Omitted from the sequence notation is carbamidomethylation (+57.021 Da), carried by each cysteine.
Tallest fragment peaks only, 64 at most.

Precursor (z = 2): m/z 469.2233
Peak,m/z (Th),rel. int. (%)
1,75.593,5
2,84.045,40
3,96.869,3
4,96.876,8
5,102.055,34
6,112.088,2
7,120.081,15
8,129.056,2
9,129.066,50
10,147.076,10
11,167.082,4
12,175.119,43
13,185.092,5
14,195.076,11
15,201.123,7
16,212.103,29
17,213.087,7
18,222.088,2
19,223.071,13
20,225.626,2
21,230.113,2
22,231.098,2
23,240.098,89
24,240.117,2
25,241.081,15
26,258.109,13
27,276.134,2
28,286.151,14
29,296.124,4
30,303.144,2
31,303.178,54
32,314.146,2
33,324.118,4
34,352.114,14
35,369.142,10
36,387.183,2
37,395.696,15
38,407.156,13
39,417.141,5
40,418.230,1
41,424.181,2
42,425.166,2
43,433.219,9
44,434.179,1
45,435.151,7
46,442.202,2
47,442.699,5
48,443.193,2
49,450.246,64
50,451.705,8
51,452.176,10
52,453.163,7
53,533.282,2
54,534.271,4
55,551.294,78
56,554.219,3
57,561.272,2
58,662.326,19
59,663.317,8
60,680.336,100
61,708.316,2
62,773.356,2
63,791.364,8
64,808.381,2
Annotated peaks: 84.045 (Imm-E-H2O), 102.055 (a1+), 112.088 (Imm-R-NH3), 120.081 (Imm-F), 175.119 (y1+), 213.087 (internal-ET-H2O), 230.113 (a2+), 231.098 (internal-ET), 240.098 (b2-H2O+), 241.081 (b2-NH3+), 258.109 (b2+), 276.134 (internal-FQ), 286.151 (y2-NH3+), 303.178 (y2+), 369.142 (b3-H2O+), 395.696 (y6-H2O++), 433.219 (y3-NH3+), 450.246 (y3+), 533.282 (y4-H2O+), 534.271 (y4-NH3+), 551.294 (y4+), 662.326 (y5-H2O+), 680.336 (y5+), 791.364 (y6-NH3+)
Shortlist: {"EQETFQR": 0.99}
Theoretical neutral mass: 936.4301 Da; Precursor error: +2.1 ppm; Bonds covered: 5 of 6; Stretches of unproven order: E1-Q2

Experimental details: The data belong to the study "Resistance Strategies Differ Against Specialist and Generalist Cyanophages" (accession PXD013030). Proteins were digested with trypsin. Instrument: Q Exactive; fragmentation: HCD.